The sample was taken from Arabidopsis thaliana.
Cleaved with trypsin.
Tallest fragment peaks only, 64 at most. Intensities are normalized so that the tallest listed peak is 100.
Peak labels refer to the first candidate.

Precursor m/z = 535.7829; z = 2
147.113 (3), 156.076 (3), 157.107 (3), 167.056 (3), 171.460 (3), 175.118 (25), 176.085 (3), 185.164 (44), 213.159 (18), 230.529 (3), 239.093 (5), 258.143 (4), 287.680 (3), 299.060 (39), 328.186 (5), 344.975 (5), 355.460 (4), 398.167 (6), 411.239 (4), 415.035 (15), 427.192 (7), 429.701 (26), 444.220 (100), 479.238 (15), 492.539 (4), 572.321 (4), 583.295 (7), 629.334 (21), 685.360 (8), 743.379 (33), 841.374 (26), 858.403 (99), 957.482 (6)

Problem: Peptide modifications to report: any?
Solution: Negative.

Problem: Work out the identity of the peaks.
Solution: 444.220 is y4, 858.403 is y8, 185.164 is a2, 743.379 is y7, 429.701 is y8(2+), 841.374 is y8-NH3, 175.118 is y1, 629.334 is y6, 213.159 is b2, 479.238 is y9(2+), 427.192 is y4-NH3, 957.482 is y9, 328.186 is b3, 157.107 is y1-H2O

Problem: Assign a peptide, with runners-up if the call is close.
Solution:
  LVDNGKPGDR (confidence 0.99)

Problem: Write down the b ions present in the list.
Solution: b2 and b3.

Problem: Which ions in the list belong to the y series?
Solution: y1, y4, y6, y7, y8 and y9.

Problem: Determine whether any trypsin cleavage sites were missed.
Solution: The peptide contains none.